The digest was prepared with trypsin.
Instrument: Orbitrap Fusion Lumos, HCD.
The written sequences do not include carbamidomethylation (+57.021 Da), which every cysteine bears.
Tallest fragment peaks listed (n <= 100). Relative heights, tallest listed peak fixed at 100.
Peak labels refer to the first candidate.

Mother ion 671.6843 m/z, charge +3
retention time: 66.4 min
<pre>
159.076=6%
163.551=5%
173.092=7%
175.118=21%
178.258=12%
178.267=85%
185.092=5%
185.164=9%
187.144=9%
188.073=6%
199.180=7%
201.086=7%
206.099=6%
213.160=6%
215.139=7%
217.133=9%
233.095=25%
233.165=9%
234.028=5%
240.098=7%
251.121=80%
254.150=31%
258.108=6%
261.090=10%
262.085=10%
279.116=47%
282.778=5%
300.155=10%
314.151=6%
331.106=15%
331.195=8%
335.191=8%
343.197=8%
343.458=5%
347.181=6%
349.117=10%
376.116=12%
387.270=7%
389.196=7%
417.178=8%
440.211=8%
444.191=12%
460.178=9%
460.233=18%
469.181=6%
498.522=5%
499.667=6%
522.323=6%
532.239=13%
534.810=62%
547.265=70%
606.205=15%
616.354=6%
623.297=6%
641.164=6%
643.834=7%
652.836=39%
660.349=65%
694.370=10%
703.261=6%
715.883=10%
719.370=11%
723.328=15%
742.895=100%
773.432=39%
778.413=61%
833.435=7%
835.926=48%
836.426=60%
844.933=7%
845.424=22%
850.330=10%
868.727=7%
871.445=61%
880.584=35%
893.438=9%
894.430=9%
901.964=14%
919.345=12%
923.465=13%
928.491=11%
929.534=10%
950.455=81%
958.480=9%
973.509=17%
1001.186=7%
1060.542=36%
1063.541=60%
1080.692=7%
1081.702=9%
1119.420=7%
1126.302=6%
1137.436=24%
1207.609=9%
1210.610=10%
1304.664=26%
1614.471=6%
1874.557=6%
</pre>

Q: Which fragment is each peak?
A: 175.118 y1 +R, 387.270 y3 +VL, 534.810 y9++, 694.370 y12++ +GFD, 742.895 y13++ +P, 778.413 y14++ +A, 835.926 y15++ +D, 871.445 y16++ +A, 159.076 b2 +GT, 343.197 b4 +IA, 254.150 b3-H2O, 440.211 b5-H2O, 258.108 int. ADA, 300.155 int. IAD, 417.178 int. PGFD, 836.426 y15++ 13C

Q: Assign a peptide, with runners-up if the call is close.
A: GTIADAPGFDPLRDAEVLR
Confidence: 99%

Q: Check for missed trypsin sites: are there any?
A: Uncut after R13; total 1.

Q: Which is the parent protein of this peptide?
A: Annexin (ANXA11, A0A096P4G1, Papio anubis), residues 207 to 225.

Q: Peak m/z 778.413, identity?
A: At m/z 778.413: y14++, corresponding to the last 14 residues (APGFDPLRDAEVLR), charge 2+.